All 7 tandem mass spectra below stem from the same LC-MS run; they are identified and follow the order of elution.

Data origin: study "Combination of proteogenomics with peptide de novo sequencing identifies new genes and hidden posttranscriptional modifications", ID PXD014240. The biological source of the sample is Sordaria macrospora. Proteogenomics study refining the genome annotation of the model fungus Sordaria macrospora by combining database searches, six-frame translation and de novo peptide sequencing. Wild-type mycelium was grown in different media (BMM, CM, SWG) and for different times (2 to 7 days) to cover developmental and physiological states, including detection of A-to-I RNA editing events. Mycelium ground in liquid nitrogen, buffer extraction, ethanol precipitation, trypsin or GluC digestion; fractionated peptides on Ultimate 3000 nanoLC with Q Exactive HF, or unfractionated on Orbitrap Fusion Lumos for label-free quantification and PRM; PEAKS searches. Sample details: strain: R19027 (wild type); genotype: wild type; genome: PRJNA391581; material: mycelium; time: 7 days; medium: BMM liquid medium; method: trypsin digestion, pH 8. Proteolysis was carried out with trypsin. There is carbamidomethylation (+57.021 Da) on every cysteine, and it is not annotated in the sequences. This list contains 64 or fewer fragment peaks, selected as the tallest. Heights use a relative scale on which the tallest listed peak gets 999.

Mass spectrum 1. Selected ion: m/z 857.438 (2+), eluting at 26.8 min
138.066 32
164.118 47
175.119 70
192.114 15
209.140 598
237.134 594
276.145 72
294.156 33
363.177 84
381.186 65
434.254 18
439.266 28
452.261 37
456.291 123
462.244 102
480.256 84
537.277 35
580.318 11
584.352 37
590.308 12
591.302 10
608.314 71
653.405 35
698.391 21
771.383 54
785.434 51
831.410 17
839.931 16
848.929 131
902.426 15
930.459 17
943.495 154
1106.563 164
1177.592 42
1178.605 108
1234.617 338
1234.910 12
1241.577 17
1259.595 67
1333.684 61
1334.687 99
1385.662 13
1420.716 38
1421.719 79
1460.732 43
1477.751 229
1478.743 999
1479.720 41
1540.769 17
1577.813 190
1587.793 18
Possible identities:
* HVGSVGAYSASNGAPAIR (0.99)
Chemical formula: C73H116N24O24
Peak annotations: 175.119 is y1, 209.140 is a2, 237.134 is b2, 276.145 is b3-18, 294.156 is b3, 363.177 is b4-18, 381.186 is b4, 439.266 is y4-17, 452.261 is a5, 456.291 is y4, 462.244 is b5-18, 480.256 is b5, 537.277 is b6, 580.318 is a7, 584.352 is y6, 590.308 is b7-18, 608.314 is b7, 698.391 is y7, 771.383 is b8, 785.434 is y8, 848.929 is precursor-17^2+, 943.495 is y10, 1106.563 is y11, 1177.592 is y12, 1234.617 is y13, 1333.684 is y14, 1334.687 is y14 M+1, 1420.716 is y15, 1477.751 is y16

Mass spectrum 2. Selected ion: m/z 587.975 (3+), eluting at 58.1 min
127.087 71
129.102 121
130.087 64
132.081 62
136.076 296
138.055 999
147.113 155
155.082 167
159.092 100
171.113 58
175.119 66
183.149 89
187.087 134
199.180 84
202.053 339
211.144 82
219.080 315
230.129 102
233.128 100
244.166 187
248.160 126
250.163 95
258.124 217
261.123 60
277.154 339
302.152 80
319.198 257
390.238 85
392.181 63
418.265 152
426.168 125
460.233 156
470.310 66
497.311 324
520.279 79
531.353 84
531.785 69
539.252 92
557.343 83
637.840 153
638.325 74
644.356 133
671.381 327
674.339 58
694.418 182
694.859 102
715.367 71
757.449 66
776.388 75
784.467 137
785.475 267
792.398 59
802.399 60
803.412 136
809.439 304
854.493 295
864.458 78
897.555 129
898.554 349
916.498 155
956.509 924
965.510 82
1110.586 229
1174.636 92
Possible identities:
* LPYNPADHPLAIPGMR (0.90)
Chemical formula: C80H124N22O21S
Peak annotations: 136.076 is imm(Y), 175.119 is y1, 183.149 is a2, 211.144 is b2, 460.233 is y4, 637.840 is y12^2+, 638.325 is b6-18, 644.356 is y6, 694.859 is y13^2+, 776.388 is y14^2+, 854.493 is y8
Likely co-fragmented peptide: AM(ox)FDYLVATK/2 at m/z 587.79, with 147.113 is y1, 219.080 is b2, 248.160 is y2, 319.198 is y3, 418.265 is y4, 531.353 is y5, 694.418 is y6, 809.439 is y7, 956.509 is y8

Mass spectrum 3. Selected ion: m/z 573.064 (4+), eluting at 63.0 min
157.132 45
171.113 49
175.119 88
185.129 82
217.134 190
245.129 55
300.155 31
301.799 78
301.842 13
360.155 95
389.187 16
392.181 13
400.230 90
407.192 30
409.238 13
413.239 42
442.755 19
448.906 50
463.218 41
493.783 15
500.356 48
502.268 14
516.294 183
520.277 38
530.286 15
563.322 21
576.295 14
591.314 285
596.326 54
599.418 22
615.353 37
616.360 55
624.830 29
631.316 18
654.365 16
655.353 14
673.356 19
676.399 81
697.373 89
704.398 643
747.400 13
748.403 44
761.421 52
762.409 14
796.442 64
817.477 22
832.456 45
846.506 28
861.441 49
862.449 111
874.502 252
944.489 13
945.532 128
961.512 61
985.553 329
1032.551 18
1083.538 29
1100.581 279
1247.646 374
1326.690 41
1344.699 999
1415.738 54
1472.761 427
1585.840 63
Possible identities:
* KYDIAILGAPFDTAVTGRPGAR (0.99)
Chemical formula: C103H165N29O30
Peak annotations: 157.132 is internal IA-28, 171.113 is internal LG, 175.119 is y1, 185.129 is internal IA, 217.134 is internal PF-28, 245.129 is internal PF, 300.155 is internal DIA, 360.155 is internal PFD, 392.181 is internal YDI, 400.230 is y4, 407.192 is b3, 413.239 is internal DIAI, 442.755 is y9^2+, 448.906 is y13^3+, 463.218 is internal YDIA, 502.268 is b4-18, 520.277 is b4, 563.322 is a5, 591.314 is b5, 596.326 is y6-17, 676.399 is a6, 697.373 is y7-17, 704.398 is b6, 796.442 is y8-17, 817.477 is b7, 846.506 is a8, 874.502 is b8, 945.532 is b9, 985.553 is y10, 1100.581 is y11, 1247.646 is y12, 1326.690 is y13-18, 1344.699 is y13, 1415.738 is y14, 1472.761 is y15, 1585.840 is y16

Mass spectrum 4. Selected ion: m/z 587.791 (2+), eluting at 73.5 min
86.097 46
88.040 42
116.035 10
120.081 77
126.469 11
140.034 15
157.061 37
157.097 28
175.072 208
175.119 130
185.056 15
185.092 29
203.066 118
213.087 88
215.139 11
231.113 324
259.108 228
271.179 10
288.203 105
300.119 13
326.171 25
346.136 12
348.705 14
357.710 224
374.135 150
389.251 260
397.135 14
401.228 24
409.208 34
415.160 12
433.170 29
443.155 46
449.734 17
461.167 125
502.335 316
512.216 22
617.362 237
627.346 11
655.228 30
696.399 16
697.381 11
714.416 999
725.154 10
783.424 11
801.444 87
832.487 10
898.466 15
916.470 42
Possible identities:
* (pyro)-QFDSPDLTLR (0.99)
Chemical formula: C52H79N13O18
Peak annotations: 86.097 is imm(L/I), 88.040 is imm(D), 120.081 is imm(F), 157.097 is internal SP-28, 175.072 is internal DS-28, 175.119 is y1, 185.056 is internal DS-18, 185.092 is internal SP, 203.066 is internal DS, 213.087 is internal PD, 215.139 is internal LT, 231.113 is a2, 259.108 is b2, 271.179 is y2-17, 288.203 is y2, 300.119 is internal DSP, 326.171 is internal PDL, 346.136 is a3, 348.705 is y6-18^2+, 357.710 is y6^2+, 374.135 is b3, 389.251 is y3, 401.228 is y7^2+, 433.170 is a4, 443.155 is b4-18, 449.734 is y8-18^2+, 461.167 is b4, 502.335 is y4, 617.362 is y5, 655.228 is b6-18, 696.399 is y6-18, 697.381 is y6-17, 714.416 is y6, 801.444 is y7, 898.466 is y8-18, 916.470 is y8

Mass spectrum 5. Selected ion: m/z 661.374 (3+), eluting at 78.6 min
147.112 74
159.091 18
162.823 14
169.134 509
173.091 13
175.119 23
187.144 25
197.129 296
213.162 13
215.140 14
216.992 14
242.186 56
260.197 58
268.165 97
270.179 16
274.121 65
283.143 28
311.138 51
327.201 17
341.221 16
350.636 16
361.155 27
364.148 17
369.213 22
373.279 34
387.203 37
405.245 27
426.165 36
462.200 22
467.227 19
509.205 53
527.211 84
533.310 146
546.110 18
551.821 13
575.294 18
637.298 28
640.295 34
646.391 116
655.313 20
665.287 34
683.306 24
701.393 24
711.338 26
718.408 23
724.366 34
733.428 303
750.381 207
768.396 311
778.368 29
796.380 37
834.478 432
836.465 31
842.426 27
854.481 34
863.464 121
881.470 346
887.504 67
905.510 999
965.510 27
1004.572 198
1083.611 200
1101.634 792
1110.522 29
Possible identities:
* IKYFDTIPVATSLCILK (0.99)
Chemical formula: C93H152N20O25S
Peak annotations: 147.112 is y1, 169.134 is internal PV-28, 173.091 is internal AT, 187.144 is y3^2+, 197.129 is internal PV, 215.140 is internal TI, 242.186 is b2, 260.197 is y2, 268.165 is internal PVA, 274.121 is internal LC, 283.143 is internal YF-28, 311.138 is internal YF, 361.155 is internal SLC, 364.148 is internal FDT, 369.213 is internal PVAT, 373.279 is y3, 387.203 is internal LCI, 405.245 is b3, 426.165 is internal YFD, 462.200 is internal TSLC, 527.211 is internal YFDT, 533.310 is y4, 646.391 is y5, 733.428 is y6, 750.381 is b6-18, 768.396 is b6, 834.478 is y7, 863.464 is b7-18, 881.470 is b7, 887.504 is y8-18, 905.510 is y8, 1004.572 is y9, 1083.611 is y10-18, 1101.634 is y10

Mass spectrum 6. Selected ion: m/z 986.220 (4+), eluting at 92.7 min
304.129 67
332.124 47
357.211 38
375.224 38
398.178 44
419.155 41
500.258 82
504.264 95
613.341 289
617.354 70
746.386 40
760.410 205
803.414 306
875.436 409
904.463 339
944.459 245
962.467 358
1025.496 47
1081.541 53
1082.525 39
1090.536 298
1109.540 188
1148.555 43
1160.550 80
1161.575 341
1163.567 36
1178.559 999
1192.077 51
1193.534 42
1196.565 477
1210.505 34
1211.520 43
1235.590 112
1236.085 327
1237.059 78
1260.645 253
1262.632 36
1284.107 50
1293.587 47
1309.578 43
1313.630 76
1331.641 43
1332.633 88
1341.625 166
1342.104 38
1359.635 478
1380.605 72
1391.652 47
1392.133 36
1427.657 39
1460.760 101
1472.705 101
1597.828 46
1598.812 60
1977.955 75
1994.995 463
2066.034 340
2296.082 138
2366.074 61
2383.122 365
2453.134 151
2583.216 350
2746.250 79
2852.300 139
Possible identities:
* RGQSALFDSFSYLSSDDAPWNHTVVAWTGEIEEVK (0.99)
Chemical formula: C177H257N45O58
Peak annotations: 357.211 is y3-18, 375.224 is y3, 500.258 is b5, 504.264 is y4, 613.341 is b6, 617.354 is y5, 746.386 is y6, 760.410 is b7, 803.414 is y7, 875.436 is b8, 904.463 is y8, 944.459 is b9-18, 962.467 is b9, 1081.541 is a10, 1082.525 is y19-17^2+, 1090.536 is y9, 1109.540 is b10, 1148.555 is y20^2+, 1161.575 is y10, 1178.559 is b11-18, 1192.077 is y21^2+, 1196.565 is b11, 1235.590 is y22^2+, 1260.645 is y11, 1331.641 is a12, 1341.625 is b24^2+, 1359.635 is b12, 1460.760 is y13, 1472.705 is b13, 1597.828 is y14, 1977.955 is y17-17, 1994.995 is y17, 2066.034 is y18, 2296.082 is y20, 2366.074 is y21-17, 2383.122 is y21, 2453.134 is y22-17, 2583.216 is y23, 2852.300 is b26

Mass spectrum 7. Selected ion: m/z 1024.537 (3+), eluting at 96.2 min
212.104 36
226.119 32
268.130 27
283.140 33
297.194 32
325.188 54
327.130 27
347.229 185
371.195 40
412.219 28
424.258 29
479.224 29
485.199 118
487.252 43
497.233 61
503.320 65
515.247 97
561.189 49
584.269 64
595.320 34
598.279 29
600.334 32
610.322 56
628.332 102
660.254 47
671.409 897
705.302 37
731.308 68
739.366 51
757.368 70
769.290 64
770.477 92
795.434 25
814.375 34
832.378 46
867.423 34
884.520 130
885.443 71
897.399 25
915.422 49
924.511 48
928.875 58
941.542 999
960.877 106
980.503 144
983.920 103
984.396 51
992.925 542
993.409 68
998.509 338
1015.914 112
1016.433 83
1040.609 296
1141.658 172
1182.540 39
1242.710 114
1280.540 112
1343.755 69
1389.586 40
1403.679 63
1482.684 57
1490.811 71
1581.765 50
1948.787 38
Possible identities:
* GESAGLLEQLPNASDVFTTTVGNVPAGVSLK (0.99)
Chemical formula: C134H219N35O47
Peak annotations: 212.104 is internal PN, 226.119 is internal PAG, 283.140 is internal PNA, 325.188 is internal LPN, 327.130 is b4-18, 347.229 is y3, 371.195 is internal LEQ, 412.219 is internal PAGVS, 485.199 is internal PNASD, 487.252 is a6, 497.233 is b6-18, 503.320 is y5, 515.247 is b6, 584.269 is internal PNASDV, 600.334 is a7, 610.322 is b7-18, 628.332 is b7, 671.409 is y7, 739.366 is b8-18, 757.368 is b8, 770.477 is y8, 867.423 is b9-18, 884.520 is y9, 885.443 is b9, 924.511 is y10-17, 941.542 is y10, 980.503 is b10-18, 998.509 is b10, 1040.609 is y11, 1141.658 is y12, 1242.710 is y13, 1343.755 is y14, 1490.811 is y15, 1581.765 is b16